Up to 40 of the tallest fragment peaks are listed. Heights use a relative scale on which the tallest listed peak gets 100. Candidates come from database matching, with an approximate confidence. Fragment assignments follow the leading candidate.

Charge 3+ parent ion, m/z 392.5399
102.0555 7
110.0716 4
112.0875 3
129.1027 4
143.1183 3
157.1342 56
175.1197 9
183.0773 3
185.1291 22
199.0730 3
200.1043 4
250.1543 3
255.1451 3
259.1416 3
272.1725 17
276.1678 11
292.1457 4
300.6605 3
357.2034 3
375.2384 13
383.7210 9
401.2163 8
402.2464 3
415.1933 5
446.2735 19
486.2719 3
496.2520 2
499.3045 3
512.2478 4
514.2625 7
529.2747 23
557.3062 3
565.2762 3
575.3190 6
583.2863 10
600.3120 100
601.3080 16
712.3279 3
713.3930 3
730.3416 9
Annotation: y_1 at 175.1197, y_2 at 276.1678, y_3 at 375.2384, y_4 at 446.2735, y_5 at 575.3190, b_3 at 415.1933, b_4 at 514.2625, b_6 at 730.3416, y_2-NH3 at 259.1416, y_5-H2O at 557.3062, b_4-H2O at 496.2520, b_5-H2O at 583.2863, b_5-H2O++ at 292.1457, b_6-H2O at 712.3279, a_1 at 102.0555, a_4 at 486.2719, Imm-R-NH3 at 112.0875
Plausible peptides:
1. EREVSEAVTR, 99%
Formula: C47H82N16O19 | Error: +3.1 ppm | Intensity explained: 28% | Protein match: DNA mismatch repair protein MutL (mutL, A0A1M6BMI6) | Position in protein: 312-321 | Precursor neutral mass: 1174.598 Da | Residues the ladder does not order: E1-E3

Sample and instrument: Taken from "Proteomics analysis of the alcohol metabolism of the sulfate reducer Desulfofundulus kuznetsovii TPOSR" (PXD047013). The sample derives from Desulfofundulus sp. TPOSR. Proteins were digested with trypsin. Spectra were acquired by HCD fragmentation; the instrument was Orbitrap Exploris 480.